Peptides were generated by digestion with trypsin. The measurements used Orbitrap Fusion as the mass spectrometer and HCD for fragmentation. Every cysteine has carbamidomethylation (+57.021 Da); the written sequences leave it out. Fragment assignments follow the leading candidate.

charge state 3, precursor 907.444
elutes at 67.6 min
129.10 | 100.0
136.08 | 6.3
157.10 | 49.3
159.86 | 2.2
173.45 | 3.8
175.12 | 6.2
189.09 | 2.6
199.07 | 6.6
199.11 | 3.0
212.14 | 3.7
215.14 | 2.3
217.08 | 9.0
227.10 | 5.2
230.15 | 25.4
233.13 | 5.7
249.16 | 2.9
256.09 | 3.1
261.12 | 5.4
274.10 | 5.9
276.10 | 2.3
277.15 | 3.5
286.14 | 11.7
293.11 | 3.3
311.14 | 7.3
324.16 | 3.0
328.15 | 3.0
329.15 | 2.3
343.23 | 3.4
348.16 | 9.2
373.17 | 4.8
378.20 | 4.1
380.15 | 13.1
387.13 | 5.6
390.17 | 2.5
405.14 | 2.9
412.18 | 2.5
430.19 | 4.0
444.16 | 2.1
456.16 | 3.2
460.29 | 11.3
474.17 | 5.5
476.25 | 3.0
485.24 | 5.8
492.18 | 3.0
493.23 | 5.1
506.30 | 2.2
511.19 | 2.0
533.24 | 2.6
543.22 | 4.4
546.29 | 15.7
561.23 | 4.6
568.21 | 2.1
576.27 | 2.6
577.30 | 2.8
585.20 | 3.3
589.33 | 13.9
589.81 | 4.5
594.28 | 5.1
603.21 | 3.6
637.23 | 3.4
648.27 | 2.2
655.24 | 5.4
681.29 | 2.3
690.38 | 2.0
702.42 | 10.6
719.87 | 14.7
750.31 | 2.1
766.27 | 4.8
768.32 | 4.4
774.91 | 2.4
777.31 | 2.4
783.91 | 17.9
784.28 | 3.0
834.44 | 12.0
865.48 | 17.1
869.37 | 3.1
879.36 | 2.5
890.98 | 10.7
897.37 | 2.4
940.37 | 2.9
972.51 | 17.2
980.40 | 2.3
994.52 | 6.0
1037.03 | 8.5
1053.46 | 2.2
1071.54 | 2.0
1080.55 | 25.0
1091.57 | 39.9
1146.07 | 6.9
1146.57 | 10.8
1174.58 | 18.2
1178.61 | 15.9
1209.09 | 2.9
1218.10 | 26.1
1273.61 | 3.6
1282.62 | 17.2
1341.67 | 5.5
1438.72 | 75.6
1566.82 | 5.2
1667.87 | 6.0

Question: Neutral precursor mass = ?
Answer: Take the m/z, subtract 1.00728, multiply what remains by 3, and you get 2719.310 Da.

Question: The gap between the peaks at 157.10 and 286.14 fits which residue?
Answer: Here the gap is 129.04, a match for glutamate (E) with its residue mass of 129.04.

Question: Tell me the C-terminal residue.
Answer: Arginine, written R.

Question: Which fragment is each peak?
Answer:
175.12 → y1
460.29 → y4
589.33 → y5
702.42 → y6
865.48 → y7
994.52 → y8
1091.57 → y9
546.29 → y9(2+)
1178.61 → y10
589.81 → y10(2+)
1341.67 → y11
1438.72 → y12
719.87 → y12(2+)
1566.82 → y13
783.91 → y13(2+)
1667.87 → y14
834.44 → y14(2+)
890.98 → y15(2+)
972.51 → y16(2+)
1037.03 → y17(2+)
1080.55 → y18(2+)
1146.07 → y19(2+)
1174.58 → y20(2+)
1218.10 → y21(2+)
157.10 → b2
286.14 → b3
373.17 → b4
430.19 → b5
561.23 → b6
648.27 → b7
777.31 → b8
940.37 → b9
1053.46 → b10
1273.61 → b23(2+)
774.91 → y13-H2O(2+)
1071.54 → y18-H2O(2+)
1209.09 → y21-H2O(2+)
412.18 → b5-H2O
543.22 → b6-H2O
129.10 → a2
533.24 → a6
189.09 → internal ES-CO
199.07 → internal ES-H2O
199.11 → internal PE-CO
212.14 → internal TK-H2O
215.14 → internal IT
217.08 → internal ES
227.10 → internal PE
230.15 → internal TK
233.13 → internal PY-CO
249.16 → internal YI-CO
256.09 → internal ESG-H2O
261.12 → internal PY
274.10 → internal ESG
276.10 → internal SGM
277.15 → internal YI
293.11 → internal EY
343.23 → internal ITK
348.16 → internal PYS
378.20 → internal YIT
380.15 → internal SEY
390.17 → internal PEY
405.14 → internal ESGM
476.25 → internal KPYS
493.23 → internal SEYI
506.30 → internal YITK
511.19 → internal MSEY
136.08 → imm. Y
1146.57 → y19(2+)+i

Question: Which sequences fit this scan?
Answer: GVESGMSEYITKPYSPEYLESVVR, very high, 99%

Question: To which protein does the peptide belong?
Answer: histidine kinase (CFH80_06980, A0A2D3WBD8, Sulfurospirillum cavolei), residues 748 to 771 (shared; other genes: 1).

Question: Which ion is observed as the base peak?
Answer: The peak at m/z 129.10 belongs to a2, i.e. the first 2 residues (GV), charge 1+, minus CO.